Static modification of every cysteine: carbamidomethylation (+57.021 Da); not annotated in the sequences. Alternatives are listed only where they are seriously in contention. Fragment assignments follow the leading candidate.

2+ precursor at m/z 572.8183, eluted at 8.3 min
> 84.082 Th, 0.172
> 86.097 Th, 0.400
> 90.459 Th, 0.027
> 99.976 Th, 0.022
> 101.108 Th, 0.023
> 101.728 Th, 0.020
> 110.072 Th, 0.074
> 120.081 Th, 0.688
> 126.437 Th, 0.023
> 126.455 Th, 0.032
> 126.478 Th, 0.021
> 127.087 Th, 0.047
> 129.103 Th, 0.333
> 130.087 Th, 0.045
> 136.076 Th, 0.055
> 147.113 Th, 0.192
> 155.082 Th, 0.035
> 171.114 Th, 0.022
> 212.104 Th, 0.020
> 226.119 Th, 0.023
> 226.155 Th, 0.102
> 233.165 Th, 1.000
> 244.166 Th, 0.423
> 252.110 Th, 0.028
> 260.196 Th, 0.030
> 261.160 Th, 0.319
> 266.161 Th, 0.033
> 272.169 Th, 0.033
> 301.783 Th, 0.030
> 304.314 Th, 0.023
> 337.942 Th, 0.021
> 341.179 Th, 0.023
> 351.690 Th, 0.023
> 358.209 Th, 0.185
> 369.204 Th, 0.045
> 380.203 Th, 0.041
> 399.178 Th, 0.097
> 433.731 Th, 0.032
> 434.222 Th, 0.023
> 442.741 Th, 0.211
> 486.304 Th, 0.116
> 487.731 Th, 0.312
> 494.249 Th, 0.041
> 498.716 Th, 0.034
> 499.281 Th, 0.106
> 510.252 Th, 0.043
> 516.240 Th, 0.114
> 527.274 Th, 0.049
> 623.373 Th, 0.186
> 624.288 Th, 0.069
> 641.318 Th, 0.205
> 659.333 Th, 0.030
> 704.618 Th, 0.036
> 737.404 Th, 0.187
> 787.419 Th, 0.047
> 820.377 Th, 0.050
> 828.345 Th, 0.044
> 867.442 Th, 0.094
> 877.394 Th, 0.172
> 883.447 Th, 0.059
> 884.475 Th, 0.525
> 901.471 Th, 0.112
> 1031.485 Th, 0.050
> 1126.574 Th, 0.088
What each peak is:
147.113,y1 +K
244.166,y2 +P
358.209,y3 +N
486.304,y4 +K
737.404,y6 +NH
369.204,y6^2
884.475,y7 +F
442.741,y7^2
499.281,y8^2 +I
261.160,b2 +FI
659.333,b5 +FNH
787.419,b6 +K
901.471,b7 +N
129.103,y1-H2O
130.087,y1-NH3
226.155,y2-H2O
341.179,y3-NH3
867.442,y7-NH3
434.222,y7-NH3^2
641.318,b5-H2O
233.165,a2
212.104,int(NP)
252.110,int(NH)
266.161,int(HK)
380.203,int(NHK)
399.178,int(FNH)
494.249,int(NHKN)
527.274,int(FNHK)
84.082,immonium K-NH3
86.097,immonium L/I
101.108,immonium K
110.072,immonium H
120.081,immonium F
Proposed peptides:
1. FIFNHKNPK: almost certain, 99%
PTMs: none
Formula: C55H81N15O12
Monoisotopic mass: 1143.6189 Da
Precursor mass error: +2.7 ppm
Backbone bonds with an ion: 7 of 8
Source protein: Calcium-binding protein cnx1 (SMACR_04852, A0A8S8ZU24)
Taxon: Sordaria macrospora
Specificity: one end was not made by the enzyme

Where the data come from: This one is from Sordaria macrospora. Sample details: strain: R19027 (wild type); genotype: wild type; genome: PRJNA391581; material: mycelium; time: 7 days; medium: BMM liquid medium; method: trypsin digestion, pH 8. Digestion protease: trypsin.